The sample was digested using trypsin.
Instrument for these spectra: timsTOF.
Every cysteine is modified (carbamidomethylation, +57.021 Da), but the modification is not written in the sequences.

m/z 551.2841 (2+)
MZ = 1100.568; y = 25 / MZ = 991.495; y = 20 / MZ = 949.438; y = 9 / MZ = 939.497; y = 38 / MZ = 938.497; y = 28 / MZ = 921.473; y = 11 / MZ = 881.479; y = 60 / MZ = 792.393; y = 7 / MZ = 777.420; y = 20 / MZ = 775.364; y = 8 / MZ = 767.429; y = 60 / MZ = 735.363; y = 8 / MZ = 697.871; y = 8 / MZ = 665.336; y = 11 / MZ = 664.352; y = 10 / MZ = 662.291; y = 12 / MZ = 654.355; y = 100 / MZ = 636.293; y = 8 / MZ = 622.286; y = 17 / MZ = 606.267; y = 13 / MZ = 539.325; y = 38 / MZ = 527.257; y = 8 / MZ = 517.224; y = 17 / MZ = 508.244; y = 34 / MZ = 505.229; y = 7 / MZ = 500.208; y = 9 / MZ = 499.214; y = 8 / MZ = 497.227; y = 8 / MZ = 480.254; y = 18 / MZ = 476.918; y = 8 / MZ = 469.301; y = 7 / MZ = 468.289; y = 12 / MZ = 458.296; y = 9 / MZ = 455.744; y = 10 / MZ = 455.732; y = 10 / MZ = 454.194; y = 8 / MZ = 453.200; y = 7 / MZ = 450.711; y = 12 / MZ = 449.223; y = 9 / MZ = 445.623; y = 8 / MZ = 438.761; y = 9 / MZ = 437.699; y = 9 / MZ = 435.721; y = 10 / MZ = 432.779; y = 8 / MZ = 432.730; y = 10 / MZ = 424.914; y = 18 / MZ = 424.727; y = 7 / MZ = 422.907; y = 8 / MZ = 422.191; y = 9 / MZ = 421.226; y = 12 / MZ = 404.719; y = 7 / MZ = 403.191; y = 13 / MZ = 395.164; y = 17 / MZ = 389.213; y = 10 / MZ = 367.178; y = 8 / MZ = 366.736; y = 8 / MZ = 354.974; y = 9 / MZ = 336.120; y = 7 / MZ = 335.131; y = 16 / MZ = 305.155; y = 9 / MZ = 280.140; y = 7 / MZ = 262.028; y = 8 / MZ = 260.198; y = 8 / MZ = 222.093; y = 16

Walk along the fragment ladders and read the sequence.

From precursor m/z 551.2841 and charge 2+, the neutral mass comes to 1100.554 Da.

Beginning at water plus a proton (19.018), read the y ions from the C-terminus:
y2 260.198: +241.180 = a gap (could be K + L/I, in either order)
y4 468.289: +208.091 = a gap (could be A + H, in either order)
y5 539.325: +71.036 = A
y6 654.355: +115.030 = D
y7 767.429: +113.074 = L/I
y8 881.479: +114.050 = N
y9 938.497: +57.018 = G
MH+ minus the last y ion: 163.06 = Y

The steps fix YGNLDA(208.091 Da)(241.180 Da), where a mass stands for residues that they leave open. L stands for leucine or isoleucine, which have the same mass.

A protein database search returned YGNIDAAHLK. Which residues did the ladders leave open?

AH accounts for the 208.091 gap (calc. 208.096).
LK accounts for the 241.180 gap (calc. 241.179).
Peptide mass: 1100.561 Da (calculated).

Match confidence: confident
Peak annotations:
260.198	y2
468.289	y4
539.325	y5
654.355	y6
767.429	y7
881.479	y8
938.497	y9
335.131	b3
432.730	y8-NH3++
921.473	y9-NH3
280.140	int. AAH
395.164	int. DAAH